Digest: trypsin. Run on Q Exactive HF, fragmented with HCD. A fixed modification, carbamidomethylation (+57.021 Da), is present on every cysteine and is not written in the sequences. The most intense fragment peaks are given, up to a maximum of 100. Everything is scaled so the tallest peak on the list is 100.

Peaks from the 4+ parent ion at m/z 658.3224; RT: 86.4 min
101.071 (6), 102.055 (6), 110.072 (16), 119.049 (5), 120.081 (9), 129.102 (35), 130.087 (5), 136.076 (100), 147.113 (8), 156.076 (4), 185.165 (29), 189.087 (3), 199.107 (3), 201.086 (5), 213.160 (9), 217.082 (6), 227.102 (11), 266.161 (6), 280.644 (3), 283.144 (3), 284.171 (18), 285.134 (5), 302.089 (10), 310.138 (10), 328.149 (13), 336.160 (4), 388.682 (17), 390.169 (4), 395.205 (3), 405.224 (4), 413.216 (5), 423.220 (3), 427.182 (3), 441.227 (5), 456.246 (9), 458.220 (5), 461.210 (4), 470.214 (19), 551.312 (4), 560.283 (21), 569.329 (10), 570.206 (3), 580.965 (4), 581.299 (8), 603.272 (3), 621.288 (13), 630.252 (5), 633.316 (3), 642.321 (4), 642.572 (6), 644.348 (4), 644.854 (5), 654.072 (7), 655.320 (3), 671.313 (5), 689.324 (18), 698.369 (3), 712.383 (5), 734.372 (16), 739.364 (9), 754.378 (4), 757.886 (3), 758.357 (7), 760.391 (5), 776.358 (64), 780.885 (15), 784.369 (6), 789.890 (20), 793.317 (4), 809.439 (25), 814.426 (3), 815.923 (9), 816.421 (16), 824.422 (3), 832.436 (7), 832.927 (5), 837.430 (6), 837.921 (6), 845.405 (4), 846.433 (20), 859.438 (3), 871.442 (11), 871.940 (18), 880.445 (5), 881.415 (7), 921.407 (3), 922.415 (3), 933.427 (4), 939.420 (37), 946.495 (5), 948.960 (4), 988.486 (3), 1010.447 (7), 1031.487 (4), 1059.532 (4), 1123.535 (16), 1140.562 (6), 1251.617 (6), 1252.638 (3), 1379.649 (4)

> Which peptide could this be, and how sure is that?
- KAEEYLM[Oxidation]ELKPETLYSEFEHK (near certain)

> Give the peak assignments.
136.076	Y immonium
776.358	y6
939.420	y7
129.102	y1-18
560.283	y4
789.890	b13^2
846.433	b14^2
470.214	y7^2
284.171	y2
689.324	y5
388.682	y6^2
1123.535	b9
734.372	b6
110.072	H immonium
780.885	b13-18^2
621.288	b5
328.149	internal PET
227.102	internal PE
310.138	internal PET-18
456.246	internal KPET
739.364	b12^2
120.081	F immonium
147.113	y1
1010.447	b8
881.415	b7
654.072	precursor-17^4
837.921	b14-17^2
217.082	internal SE
102.055	E immonium
266.161	y2-18
642.572	precursor-64^4 M+1
1251.617	b10
837.430	b14-18^2
130.087	y1-17
458.220	b4
671.313	y5-18
413.216	y3
201.086	internal AE
1059.532	b9-64
1379.649	y11
754.378	y12^2
948.960	y15^2
461.210	y7-18^2
642.321	precursor-64^4
336.160	y5-18^2
390.169	internal LM[Oxidation]E
189.087	internal SE-28
922.415	y7-18 M+1
395.205	y3-18
921.407	y7-18
280.644	y4^2
199.107	internal PE-28
603.272	b5-18